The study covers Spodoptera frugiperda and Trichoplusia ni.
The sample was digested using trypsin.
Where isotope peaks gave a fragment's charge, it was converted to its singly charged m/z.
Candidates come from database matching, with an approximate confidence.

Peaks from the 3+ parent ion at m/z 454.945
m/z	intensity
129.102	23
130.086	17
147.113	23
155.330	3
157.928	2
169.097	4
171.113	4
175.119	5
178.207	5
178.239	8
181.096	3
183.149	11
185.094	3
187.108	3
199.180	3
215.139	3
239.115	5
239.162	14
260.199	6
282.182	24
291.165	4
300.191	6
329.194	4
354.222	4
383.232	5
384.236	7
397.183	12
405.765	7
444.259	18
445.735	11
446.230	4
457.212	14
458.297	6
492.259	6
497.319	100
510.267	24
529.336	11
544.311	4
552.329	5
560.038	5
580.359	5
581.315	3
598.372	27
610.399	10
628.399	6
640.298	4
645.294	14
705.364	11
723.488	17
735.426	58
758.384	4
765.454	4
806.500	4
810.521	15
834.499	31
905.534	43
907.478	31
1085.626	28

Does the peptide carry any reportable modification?
No modifications to list.

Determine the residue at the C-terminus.
K, that is, lysine.

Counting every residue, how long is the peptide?
Length: 12 residues.

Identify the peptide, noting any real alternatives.
RVQLTHVAPTLK
Probability correct: 0.99

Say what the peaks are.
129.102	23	y1-H2O
130.086	17	y1-NH3
147.113	23	y1
155.330	3	none
157.928	2	none
169.097	4	int AP
171.113	4	int VA
175.119	5	none
178.207	5	none
178.239	8	none
181.096	3	none
183.149	11	none
185.094	3	none
187.108	3	none
199.180	3	none
215.139	3	int LT
239.115	5	int TH
239.162	14	none
260.199	6	y2
282.182	24	none
291.165	4	none
300.191	6	none
329.194	4	none
354.222	4	none
383.232	5	y7++
384.236	7	b3
397.183	12	none
405.765	7	none
444.259	18	b8-H2O++
445.735	11	none
446.230	4	none
457.212	14	none
458.297	6	y4
492.259	6	none
497.319	100	b4
510.267	24	none
529.336	11	y5
544.311	4	none
552.329	5	b10++
560.038	5	none
580.359	5	b5-H2O
581.315	3	none
598.372	27	b5
610.399	10	y6-H2O
628.399	6	y6
640.298	4	none
645.294	14	none
705.364	11	none
723.488	17	none
735.426	58	b6
758.384	4	none
765.454	4	y7
806.500	4	a7
810.521	15	none
834.499	31	b7
905.534	43	b8
907.478	31	none
1085.626	28	b10-H2O

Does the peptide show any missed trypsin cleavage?
After R1; 1 in total.

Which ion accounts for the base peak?
The ion b4 gives the peak at m/z 497.319; it corresponds to the first 4 residues (RVQL), charge 1+.

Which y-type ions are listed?
y1, y2, y4, y5, y6 and y7.